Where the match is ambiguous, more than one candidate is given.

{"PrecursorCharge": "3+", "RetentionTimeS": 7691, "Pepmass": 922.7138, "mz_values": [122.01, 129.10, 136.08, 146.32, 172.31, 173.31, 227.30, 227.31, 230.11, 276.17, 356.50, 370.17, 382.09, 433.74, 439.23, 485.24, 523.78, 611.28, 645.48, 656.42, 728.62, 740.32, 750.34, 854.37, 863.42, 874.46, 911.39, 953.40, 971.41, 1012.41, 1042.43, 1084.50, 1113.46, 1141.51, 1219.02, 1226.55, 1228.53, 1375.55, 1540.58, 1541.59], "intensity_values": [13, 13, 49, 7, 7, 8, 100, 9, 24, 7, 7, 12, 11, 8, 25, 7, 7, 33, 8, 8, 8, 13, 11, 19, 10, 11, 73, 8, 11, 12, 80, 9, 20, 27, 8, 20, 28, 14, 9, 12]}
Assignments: 136.08 = immonium Y; 276.17 = y2; 439.23 = y3; 611.28 = y5; 740.32 = y6; 750.34 = b6; 854.37 = y7; 863.42 = b7; 911.39 = y8; 1012.41 = b8; 1042.43 = y9; 1113.46 = b9; 1141.51 = y10; 1226.55 = b10; 1228.53 = y11; 1375.55 = b11; 1540.58 = y13; 1541.59 = y13 13C
Rank 1: VKEDYDLC(mmts)TIC(mmts)YSVMGNEGDYTR, probability 99%
Modified residues: methylthio (MMTS) blocking on C8 and methylthio (MMTS) blocking on C11
Formula: C115H176N28O41S5
Matched intensity: 60%
Bonds covered: 15 of 22
Neutral mass: 2765.120 Da
Residues the ladder does not order: V1-D6, G19-D20, T22-R23

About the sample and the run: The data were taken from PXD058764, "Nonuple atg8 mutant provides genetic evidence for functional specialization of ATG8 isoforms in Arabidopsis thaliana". Organism(s): Arabidopsis thaliana. Sample details: strain: Col-0; material: seedlings, 7-day-old; extract: streptavidin pull-down of biotinylated proteins, on-bead trypsin digest. The protein sample was treated with trypsin for digestion. Acquired on Orbitrap Exploris 480 with HCD.